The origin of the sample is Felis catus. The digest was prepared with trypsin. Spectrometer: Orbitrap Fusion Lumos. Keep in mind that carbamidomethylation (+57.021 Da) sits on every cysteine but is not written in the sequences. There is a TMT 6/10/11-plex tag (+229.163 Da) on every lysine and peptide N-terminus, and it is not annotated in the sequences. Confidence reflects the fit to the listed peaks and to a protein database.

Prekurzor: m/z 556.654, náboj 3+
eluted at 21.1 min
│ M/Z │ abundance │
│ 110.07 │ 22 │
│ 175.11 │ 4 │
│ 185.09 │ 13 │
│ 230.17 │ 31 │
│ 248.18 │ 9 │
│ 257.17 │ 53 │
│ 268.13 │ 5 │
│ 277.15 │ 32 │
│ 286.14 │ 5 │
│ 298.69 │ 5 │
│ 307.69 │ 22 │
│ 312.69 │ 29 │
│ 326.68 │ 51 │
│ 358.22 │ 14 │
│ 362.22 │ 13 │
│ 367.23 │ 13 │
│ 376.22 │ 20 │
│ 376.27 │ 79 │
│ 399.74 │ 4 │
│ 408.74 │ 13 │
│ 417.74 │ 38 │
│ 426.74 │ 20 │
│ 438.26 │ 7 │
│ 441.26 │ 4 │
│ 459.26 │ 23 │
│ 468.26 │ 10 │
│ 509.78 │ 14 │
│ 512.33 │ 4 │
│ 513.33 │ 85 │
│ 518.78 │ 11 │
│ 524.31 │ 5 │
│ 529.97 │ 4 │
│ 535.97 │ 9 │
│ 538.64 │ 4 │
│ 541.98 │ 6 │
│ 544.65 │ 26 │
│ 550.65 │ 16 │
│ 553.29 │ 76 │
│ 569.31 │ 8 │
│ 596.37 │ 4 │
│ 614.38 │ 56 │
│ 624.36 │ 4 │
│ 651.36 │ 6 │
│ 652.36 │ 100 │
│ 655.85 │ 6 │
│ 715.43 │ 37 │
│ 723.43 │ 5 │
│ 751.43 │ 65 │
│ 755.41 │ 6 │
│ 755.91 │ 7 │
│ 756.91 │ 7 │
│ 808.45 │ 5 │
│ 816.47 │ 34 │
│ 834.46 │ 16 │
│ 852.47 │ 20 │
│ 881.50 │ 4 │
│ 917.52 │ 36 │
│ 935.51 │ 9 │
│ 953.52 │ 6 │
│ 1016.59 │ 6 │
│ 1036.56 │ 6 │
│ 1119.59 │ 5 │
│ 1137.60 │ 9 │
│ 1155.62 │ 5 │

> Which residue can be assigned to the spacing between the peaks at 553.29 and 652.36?
They sit 99.07 apart, and that matches valine (V) (residue mass 99.07).

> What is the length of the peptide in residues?
It contains 11 residues.

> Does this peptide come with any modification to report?
None to report.

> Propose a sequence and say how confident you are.
HADVVTTTTHK, 99%

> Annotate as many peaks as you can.
110.07 (H immonium) | 230.17 (tag ion) | 257.17 (y2^2) | 277.15 (b3^2) | 286.14 (internal-ADV) | 298.69 (y3-H2O^2) | 307.69 (y3^2) | 326.68 (b4^2) | 358.22 (y4^2) | 367.23 (b1) | 376.22 (b5^2) | 376.27 (y1) | 399.74 (y5-H2O^2) | 408.74 (y5^2) | 417.74 (b6-H2O^2) | 426.74 (b6^2) | 438.26 (b2) | 468.26 (b7-H2O^2) | 513.33 (y2) | 518.78 (b8-H2O^2) | 550.65 (parent-H2O^3) | 553.29 (b3) | 569.31 (b9-H2O^2) | 596.37 (y3-H2O) | 614.38 (y3) | 624.36 (a4) | 651.36 (y10^2) | 652.36 (b4) | 715.43 (y4) | 723.43 (a5) | 751.43 (b5) | 816.47 (y5) | 834.46 (b6-H2O) | 852.47 (b6) | 917.52 (y6) | 935.51 (b7-H2O) | 953.52 (b7) | 1016.59 (y7) | 1036.56 (b8-H2O) | 1137.60 (b9-H2O) | 1155.62 (b9)

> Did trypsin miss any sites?
None were missed.

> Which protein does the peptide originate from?
Serine hydroxymethyltransferase (SHMT2, A0ABI7YGU1), residues 598 to 608.

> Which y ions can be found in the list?
y1, y2, y3, y4, y5, y6, y7 and y10.

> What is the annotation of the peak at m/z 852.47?
The ion at m/z 852.47 is b6, corresponding to the first 6 residues (HADVVT), charge 1+.